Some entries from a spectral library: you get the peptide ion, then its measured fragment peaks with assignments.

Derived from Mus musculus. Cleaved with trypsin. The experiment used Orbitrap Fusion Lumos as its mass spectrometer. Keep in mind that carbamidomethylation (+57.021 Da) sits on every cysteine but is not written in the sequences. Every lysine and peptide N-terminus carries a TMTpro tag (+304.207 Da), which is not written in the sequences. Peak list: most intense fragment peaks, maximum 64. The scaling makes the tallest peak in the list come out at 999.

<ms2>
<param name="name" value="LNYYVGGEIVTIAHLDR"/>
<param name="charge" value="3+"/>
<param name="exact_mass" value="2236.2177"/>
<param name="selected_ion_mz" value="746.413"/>
<mass_to_charge>110.071 119.049 120.080 136.075 159.091 175.118 181.579 187.143 201.123 209.103 229.117 230.169 244.092 290.145 305.214 323.224 388.287 390.303 403.229 404.281 418.298 429.737 451.319 479.271 508.342 531.382 532.340 540.288 548.373 550.387 564.402 598.385 611.324 646.405 667.408 694.402 695.403 724.408 730.463 744.420 781.432 825.456 830.471 844.485 845.490 858.466 871.469 875.524 924.524 957.534 960.515 961.519 1014.556 1037.606 1071.575 1074.601 1172.620 1200.620 1223.672 1280.692 1331.757 1334.767 1335.771 1379.757</mass_to_charge>
<RelativeIntensity>195 55 179 999 53 316 112 51 78 65 56 210 126 61 313 125 68 176 48 64 470 77 437 49 46 64 597 97 125 59 54 50 299 65 219 90 959 190 189 47 49 431 170 56 329 564 54 52 380 139 65 124 65 186 84 56 66 176 76 339 182 124 375 127</RelativeIntensity>
<label>"immonium H" "" "" "immonium Y" "" "y1" "" "" "VT internal" "AH internal" "LD internal" "" "GGE internal" "y2" "whole tag" "" "" "a1" "y3" "" "b1" "" "" "" "" "" "b2" "y4" "" "" "" "" "y5" "" "a3" "" "b3" "y6" "" "" "" "y7" "a4" "" "" "b4" "" "" "y8" "b5" "" "" "b6" "y9" "b7" "" "a8" "b8" "y11" "y12" "" "" "" "y13"</label>
</ms2>
P(correct): 0.99

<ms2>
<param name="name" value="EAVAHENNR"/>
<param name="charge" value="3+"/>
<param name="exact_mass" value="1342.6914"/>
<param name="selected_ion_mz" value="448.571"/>
<mass_to_charge>110.071 112.087 118.062 119.065 120.068 143.118 149.023 150.098 158.092 166.061 167.034 173.092 175.119 181.108 192.076 201.087 209.103 226.082 230.170 239.113 249.098 255.108 267.108 272.135 276.131 289.161 305.214 317.146 323.225 338.145 363.140 369.151 386.178 388.287 403.204 406.261 406.732 420.151 428.852 430.845 433.254 434.256 451.319 477.298 495.194 504.291 505.293 513.205 514.236 515.220 532.246 576.367 604.361 609.273 647.403 652.279 669.305 675.398 695.387 723.315 740.342 839.410 910.446 1039.488</mass_to_charge>
<RelativeIntensity>726 46 19 20 33 27 229 22 59 28 19 50 275 45 38 32 141 22 80 44 26 36 87 78 19 52 122 26 47 44 38 28 86 27 320 73 24 19 23 46 34 648 108 137 28 34 999 27 80 59 720 137 530 23 25 116 807 313 31 60 522 133 187 49</RelativeIntensity>
<label>"immonium H" "immonium R-NH3" "" "" "" "" "" "" "y1-NH3" "" "" "" "y1" "AH-CO internal" "" "" "AH internal" "" "" "HE-CO internal" "HE-H2O internal" "" "HE internal" "y2-NH3" "" "y2" "whole tag" "" "" "AHE internal" "" "" "y3-NH3" "" "y3" "a1" "b5++" "" "" "" "" "b1" "" "a2" "HENN internal" "" "b2" "" "y4-H2O" "y4-NH3" "y4" "a3" "b3" "" "a4" "y5-NH3" "y5" "b4" "" "y6-NH3" "y6" "y7" "y8" ""</label>
</ms2>
P(correct): 0.99